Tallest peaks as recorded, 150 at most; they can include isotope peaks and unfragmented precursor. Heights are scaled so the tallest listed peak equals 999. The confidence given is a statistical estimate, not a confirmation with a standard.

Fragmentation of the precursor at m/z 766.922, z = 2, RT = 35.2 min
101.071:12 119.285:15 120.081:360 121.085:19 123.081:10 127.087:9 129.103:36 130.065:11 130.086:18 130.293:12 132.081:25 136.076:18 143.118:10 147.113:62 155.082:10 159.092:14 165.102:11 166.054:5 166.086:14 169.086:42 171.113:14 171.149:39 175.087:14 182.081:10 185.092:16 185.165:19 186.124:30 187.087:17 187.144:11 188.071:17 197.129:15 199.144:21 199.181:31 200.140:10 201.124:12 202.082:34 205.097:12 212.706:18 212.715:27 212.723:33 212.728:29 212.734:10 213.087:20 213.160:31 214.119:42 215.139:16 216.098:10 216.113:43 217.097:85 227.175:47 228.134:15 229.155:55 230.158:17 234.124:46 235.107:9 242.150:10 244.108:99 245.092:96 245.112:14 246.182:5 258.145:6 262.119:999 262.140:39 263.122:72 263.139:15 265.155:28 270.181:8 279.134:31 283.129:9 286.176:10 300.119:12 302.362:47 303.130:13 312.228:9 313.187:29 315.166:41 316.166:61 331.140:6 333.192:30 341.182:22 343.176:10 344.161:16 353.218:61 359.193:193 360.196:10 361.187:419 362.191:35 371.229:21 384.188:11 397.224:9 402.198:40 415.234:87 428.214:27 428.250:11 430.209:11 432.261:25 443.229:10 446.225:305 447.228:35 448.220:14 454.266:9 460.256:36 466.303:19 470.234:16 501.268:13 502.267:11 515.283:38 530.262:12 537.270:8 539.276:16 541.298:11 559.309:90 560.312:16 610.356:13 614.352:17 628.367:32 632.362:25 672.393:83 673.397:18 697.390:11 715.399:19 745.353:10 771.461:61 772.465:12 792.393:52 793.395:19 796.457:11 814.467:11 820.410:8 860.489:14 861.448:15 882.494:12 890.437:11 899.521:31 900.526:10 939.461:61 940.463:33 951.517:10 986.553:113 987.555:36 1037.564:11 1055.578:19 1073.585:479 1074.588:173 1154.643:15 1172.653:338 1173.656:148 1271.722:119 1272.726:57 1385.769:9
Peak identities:
ion	m/z
b(2)	262.119
y(10)	1073.585
b(3)	361.187
F immonium	120.081
y(11)	1172.653
y(4)	446.225
y(3)	359.193
y(10) 13C	1074.588
y(11) 13C	1173.656
y(9)	986.553
b(2)-H2O	244.108
b(2)-NH3	245.092
y(5)	559.309
y(6)	672.393
b(2) 13C	263.122
y(1)	147.113
y(7)	771.461
int LL	227.175
a(2)	234.124
int NV	214.119
int SQV	315.166
int VSSQ	402.198
y(2)	262.140
int VV-CO	171.149
b(4)	460.256
y(9) 13C	987.555
y(1)-H2O	129.103
b(3) 13C	362.191
y(4) 13C	447.228
int LL-CO	199.181
y(8)	899.521
int VL	213.160
int NV-CO	186.124
a(3)	333.192
int NVV	313.187
y(4)-H2O	428.214
a(4)	432.261
y(3)-H2O	341.182
int VV	199.144
int PD	213.087
F immonium 13C	121.085
y(10)-H2O	1055.578
int VL-CO	185.165
y(6) 13C	673.397
y(1)-NH3	130.086
y(5) 13C	560.312
b(3)-NH3	344.161
int SP	185.092
b(8)	861.448
int QV	228.134
y(11)-H2O	1154.643
b(2)-H2O 13C	245.112
int SSQ	303.130
int SPD	300.119
y(7) 13C	772.465
b(5)-NH3	530.262
y(8)-NH3	882.494
int LS	201.124
Q immonium	101.071
y(5)-H2O	541.298
int SQVL	428.250
b(4)-NH3	443.229
int SQ	216.098
y(8) 13C	900.526
int VVS	286.176
b(3)-H2O	343.176
int QV-CO	200.140
b(7)-NH3	745.353
y(3) 13C	360.196
y(13)	1385.769
Possible identities: {"FNVVSSQVLLSPDK": "very high"}
PTMs: none; Molecular formula: C69H113N17O22; Calculated mass: 1531.8246 Da; Intensity explained: 74%; Cleavages seen: 13 of 13; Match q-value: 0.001; Neutral mass: 1531.829 Da; Order taken from the database: none

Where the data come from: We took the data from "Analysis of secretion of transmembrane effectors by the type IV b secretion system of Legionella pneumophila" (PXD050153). In terms of species, the sample is from Legionella pneumophila. Peptides were produced with trypsin as the protease. MS/MS on Q Exactive, fragmentation by HCD.